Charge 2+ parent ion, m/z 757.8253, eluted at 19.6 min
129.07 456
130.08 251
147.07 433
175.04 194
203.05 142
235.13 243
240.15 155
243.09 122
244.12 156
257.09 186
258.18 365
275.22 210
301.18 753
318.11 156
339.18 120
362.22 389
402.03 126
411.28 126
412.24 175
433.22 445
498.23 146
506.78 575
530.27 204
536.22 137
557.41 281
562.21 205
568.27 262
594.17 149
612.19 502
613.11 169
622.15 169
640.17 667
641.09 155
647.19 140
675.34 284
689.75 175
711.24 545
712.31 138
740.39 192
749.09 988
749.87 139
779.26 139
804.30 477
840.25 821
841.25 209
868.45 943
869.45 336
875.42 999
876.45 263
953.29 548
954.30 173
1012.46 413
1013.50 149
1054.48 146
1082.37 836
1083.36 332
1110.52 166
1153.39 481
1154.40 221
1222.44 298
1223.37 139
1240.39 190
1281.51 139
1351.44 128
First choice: C[Pyro-carbamidomethyl]EETHAELEASQK (70%)
Neutral mass: 1513.636 Da
Labelled peaks: y1+ (147.07), y2+ (275.22), y3+ (362.22), y4+ (433.22), y5+ (562.21), y6+ (675.34), y7+ (804.30), y8+ (875.42), y9+ (1012.46), y9++ (506.78), y10++ (557.41), b3+ (402.03), b5+ (640.17), b6+ (711.24), b7+ (840.25), b8+ (953.29), b9+ (1082.37), b10+ (1153.39), b11+ (1240.39), y1-H2O+ (129.07), y2-H2O+ (257.09), b5-H2O+ (622.15), b11-H2O+ (1222.44), b12-NH3+ (1351.44), a5+ (612.19), precursor-H2O++ (749.09), b5+ M+1 (641.09), b6+ M+1 (712.31), b7+ M+1 (841.25), y8+ M+1 (876.45), b8+ M+1 (954.30), y9+ M+1 (1013.50), b9+ M+1 (1083.36), b10+ M+1 (1154.40), b11-H2O+ M+1 (1223.37)

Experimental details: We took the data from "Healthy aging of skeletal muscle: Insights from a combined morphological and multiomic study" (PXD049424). Organism(s): Homo sapiens. Label-free proteomic profiling of healthy human skeletal muscle biopsies from two groups, to describe molecular differences in muscle under physiological conditions. The proteomes of the two groups were compared as part of a combined morphological, transcriptomic and proteomic study. The sample: material: skeletal muscle biopsy; clinical group: healthy (no neuromuscular disorder); extract: whole tissue protein lysate, tryptic digest. The sample was digested using trypsin. These are HCD spectra acquired on Orbitrap Fusion Lumos. Fragments were measured at unit resolution, so match them within 0.5 m/z.